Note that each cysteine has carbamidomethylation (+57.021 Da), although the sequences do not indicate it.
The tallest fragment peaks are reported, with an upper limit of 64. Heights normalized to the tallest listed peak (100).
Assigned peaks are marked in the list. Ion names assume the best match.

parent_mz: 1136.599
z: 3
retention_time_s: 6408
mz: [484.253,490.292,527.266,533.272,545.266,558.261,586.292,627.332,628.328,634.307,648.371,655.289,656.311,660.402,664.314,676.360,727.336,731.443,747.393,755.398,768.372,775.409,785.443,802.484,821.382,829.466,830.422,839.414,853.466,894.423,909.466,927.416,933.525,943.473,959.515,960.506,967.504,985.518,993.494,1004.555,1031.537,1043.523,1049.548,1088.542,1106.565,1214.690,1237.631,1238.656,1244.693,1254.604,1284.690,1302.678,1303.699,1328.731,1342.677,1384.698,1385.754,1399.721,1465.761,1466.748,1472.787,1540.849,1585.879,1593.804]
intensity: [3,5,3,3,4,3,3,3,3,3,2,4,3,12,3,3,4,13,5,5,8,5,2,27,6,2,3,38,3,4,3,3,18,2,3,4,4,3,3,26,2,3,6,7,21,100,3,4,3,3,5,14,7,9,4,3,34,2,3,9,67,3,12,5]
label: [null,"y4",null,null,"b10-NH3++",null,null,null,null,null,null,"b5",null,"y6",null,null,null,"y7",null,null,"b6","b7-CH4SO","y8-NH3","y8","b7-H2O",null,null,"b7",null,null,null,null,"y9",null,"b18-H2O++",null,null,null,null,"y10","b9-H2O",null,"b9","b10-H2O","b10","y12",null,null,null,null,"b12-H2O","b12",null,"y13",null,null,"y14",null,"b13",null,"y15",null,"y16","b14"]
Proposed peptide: EIM[Oxidation]QHIAPLGPVYQAGTLSGNPLAMAAGLTTLR - near certain
Theoretical neutral mass: 3406.7741 Da | Intensity explained: 78% | From protein: Glutamate-1-semialdehyde 2,1-aminomutase (hemL, C3K2K3) | Location: 281-313 | Precursor neutral mass: 3406.775 Da

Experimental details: Species: Pseudomonas fluorescens. Sample conditions: material: cells; medium: BHI broth; time: 24 h growth; extract: whole-cell lysate, tryptic digest. Protein cleavage by trypsin. Spectrometer: TripleTOF 6600.